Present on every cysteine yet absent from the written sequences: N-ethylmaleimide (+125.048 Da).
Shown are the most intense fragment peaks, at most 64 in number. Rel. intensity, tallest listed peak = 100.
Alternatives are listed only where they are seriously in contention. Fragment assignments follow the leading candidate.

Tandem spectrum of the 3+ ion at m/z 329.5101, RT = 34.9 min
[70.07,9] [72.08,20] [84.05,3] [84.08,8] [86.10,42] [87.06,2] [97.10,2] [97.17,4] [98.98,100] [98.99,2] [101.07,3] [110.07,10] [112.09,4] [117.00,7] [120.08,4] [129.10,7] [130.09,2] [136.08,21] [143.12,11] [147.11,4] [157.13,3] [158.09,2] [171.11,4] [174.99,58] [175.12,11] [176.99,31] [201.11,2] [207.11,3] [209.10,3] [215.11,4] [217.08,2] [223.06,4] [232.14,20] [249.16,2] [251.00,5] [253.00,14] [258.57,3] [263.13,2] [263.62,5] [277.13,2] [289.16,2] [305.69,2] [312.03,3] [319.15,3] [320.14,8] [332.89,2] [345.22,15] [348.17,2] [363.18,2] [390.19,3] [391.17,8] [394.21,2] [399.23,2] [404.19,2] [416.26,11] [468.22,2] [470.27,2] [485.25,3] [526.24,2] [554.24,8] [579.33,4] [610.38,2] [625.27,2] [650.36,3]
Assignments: 84.05 Imm-Q-NH3, 86.10 Imm-L/I, 101.07 a(1), 110.07 Imm-H, 112.09 Imm-R-NH3, 136.08 Imm-Y, 158.09 y(1)-NH3, 175.12 y(1), 215.11 y(2)-NH3, 232.14 y(2), 277.13 b(5)-H2O++, 319.15 b(3)-H2O, 320.14 b(3)-NH3, 345.22 y(3), 390.19 b(4)-H2O, 391.17 b(4)-NH3, 394.21 y(7)++, 399.23 y(4)-NH3, 416.26 y(4), 554.24 b(5)-NH3, 579.33 y(5), 625.27 b(6)-NH3, 650.36 y(6)
Peptide call: QAHAYAIGR - 99%
Modifications: none
Molecular formula: C43H67N15O12
Precursor mass error: -0.9 ppm
Share of listed intensity explained: 35%
Backbone bonds with an ion: 7 of 8
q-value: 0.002

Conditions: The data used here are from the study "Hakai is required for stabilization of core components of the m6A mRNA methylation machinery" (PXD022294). Species sampled: Drosophila melanogaster. Conditions of this sample: strain: S2R+; material: cells; genotype: control knockdown (lacZ dsRNA). Proteins were subjected to digestion with trypsin. Run on Q Exactive Plus, fragmented with HCD.